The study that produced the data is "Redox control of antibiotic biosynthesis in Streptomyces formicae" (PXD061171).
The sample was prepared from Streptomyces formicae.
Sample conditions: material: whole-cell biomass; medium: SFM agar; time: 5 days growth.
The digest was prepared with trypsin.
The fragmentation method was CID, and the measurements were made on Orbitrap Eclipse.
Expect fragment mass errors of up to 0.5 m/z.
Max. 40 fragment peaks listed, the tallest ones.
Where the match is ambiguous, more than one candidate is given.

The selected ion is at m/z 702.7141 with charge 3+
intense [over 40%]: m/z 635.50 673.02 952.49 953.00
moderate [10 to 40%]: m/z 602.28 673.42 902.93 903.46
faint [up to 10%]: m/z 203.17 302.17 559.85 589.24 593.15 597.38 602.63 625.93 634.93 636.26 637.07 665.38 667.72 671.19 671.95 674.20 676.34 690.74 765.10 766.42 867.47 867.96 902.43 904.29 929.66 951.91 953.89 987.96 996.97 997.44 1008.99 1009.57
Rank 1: [TMTpro]-IAALNDSFGFGGHNVVLA
Reliability: strong, 85%
Also possible: nothing close
Modifications: a TMTpro tag on the N-terminus; Formula: C90[13C]7H149N23[15N]2O27; Mass error: -1.2 ppm
Peaks accounted for: 203.17 [y2]; 302.17 [y3]; 602.63 [y12 2+]; 673.42 [b4]; 902.93 [b15 2+]; 952.49 [b16 2+]